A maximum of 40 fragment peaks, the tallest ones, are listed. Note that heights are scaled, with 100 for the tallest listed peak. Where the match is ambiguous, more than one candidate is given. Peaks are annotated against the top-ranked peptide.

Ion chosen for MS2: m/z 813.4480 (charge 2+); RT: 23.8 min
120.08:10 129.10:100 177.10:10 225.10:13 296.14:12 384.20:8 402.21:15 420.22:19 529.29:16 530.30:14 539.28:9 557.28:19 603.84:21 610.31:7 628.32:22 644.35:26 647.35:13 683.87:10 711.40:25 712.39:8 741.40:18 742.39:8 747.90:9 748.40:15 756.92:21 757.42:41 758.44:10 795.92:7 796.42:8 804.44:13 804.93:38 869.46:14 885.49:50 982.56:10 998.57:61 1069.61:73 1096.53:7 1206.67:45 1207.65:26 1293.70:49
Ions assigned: y4 530.30, y5 644.35, y6 757.42, y7 885.49, y8 998.57, y9 1069.61, y10 1206.67, y10^2 603.84, y11 1293.70, y11^2 647.35, y12^2 711.40, b4 420.22, b5 557.28, b6 628.32, b7 741.40, b8 869.46, b9 982.56, b12^2 683.87, b13^2 747.90, b4-H2O 402.21, b5-H2O 539.28, b6-H2O 610.31, a2 177.10, a5 529.29, p-H2O^2 804.44, p-NH3^2 804.93, int SH 225.10, int SHA 296.14, imm. F 120.08, b13^2+i 748.40
Putative peptide: GFKSHALQLNNRQI
Confidence: 0.99
Mods: none | Elemental formula: C71H116N24O20 | Theoretical neutral mass: 1624.8798 Da | Precursor error: +1.0 ppm | Cleavages seen: 11 of 13 | Observed mass: 1624.881 Da

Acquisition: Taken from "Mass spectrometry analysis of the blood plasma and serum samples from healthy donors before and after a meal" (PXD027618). Species of origin: Homo sapiens. Conditions of this sample: material: blood serum; clinical group: healthy; extract: endogenous peptides (below 10 kDa ultrafiltrate, C18 desalted). Take into account that no protease digestion was applied to these peptides. MS used: Q Exactive HF.